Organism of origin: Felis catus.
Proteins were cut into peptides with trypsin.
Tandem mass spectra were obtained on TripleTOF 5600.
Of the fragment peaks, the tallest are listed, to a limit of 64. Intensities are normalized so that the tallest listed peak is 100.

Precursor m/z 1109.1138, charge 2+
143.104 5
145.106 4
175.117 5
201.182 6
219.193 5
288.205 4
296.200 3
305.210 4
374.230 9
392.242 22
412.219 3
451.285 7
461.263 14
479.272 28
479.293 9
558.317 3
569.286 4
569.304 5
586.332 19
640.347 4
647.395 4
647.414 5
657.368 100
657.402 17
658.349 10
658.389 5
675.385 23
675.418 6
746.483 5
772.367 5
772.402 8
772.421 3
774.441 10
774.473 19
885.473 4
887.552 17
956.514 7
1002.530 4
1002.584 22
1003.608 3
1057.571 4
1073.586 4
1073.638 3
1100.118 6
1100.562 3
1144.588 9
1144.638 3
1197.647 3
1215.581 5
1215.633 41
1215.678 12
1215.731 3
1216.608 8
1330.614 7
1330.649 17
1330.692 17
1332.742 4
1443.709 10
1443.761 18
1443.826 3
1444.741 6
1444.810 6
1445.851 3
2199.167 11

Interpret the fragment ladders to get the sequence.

Neutral mass 2216.213 Da (precursor m/z 1109.1138, 2+).

With water plus a proton (19.018) as the starting point, the y ladder from the C-terminus reads:
y1 175.117: +156.099 = R
y2 288.205: +113.088 = L/I
y ion 586.332: +298.127 = an unread stretch
y ion 657.368: +71.036 = A
y ion 772.402: +115.034 = D
y ion 885.473: +113.071 = L/I
y ion 956.514: +71.041 = A
y ion 1057.571: +101.057 = T
y ion 1144.588: +87.017 = S
y ion 1215.633: +71.045 = A
y ion 1330.649: +115.016 = D
From the last y ion to the whole peptide (MH+): 886.57 = an unread stretch

The b series goes from the N-terminus, and its starting value is a proton (1.007):
b1 392.242: +391.235 = S with the terminal +304.21
b2 479.272: +87.030 = S
b4 675.385: +196.113 = possibly P + V (order not shown)
b5 774.473: +99.088 = V
b6 887.552: +113.079 = L/I
b7 1002.584: +115.032 = D
b ion 1332.742: +330.158 = an unread stretch

Together the steps give [iTRAQ8plex]-SS[gap 196.113]VLDASTALDA[gap 298.127]LR, with each open stretch written as its mass. Read L as L or I.

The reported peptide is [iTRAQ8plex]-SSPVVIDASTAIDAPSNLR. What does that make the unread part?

196.113: PV, 196.121 by calculation
298.127: PSN, 298.128 by calculation
The peptide's calculated mass is 2216.196 Da.

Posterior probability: 99%
Ions assigned: 175.117 [y1], 288.205 [y2], 392.242 [b1], 412.219 [PSNL internal], 451.285 [a2], 461.263 [b2-H2O], 479.272 [b2], 558.317 [b3-H2O], 569.304 [y5-NH3], 586.332 [y5], 640.347 [y6-NH3], 657.368 [y6], 675.385 [b4], 772.402 [y7], 774.473 [b5], 885.473 [y8], 887.552 [b6], 956.514 [y9], 1002.584 [b7], 1057.571 [y10], 1100.118 [precursor-H2O 2+], 1144.588 [y11], 1215.633 [y12], 1330.649 [y13], 1332.742 [b11], 1443.761 [y14]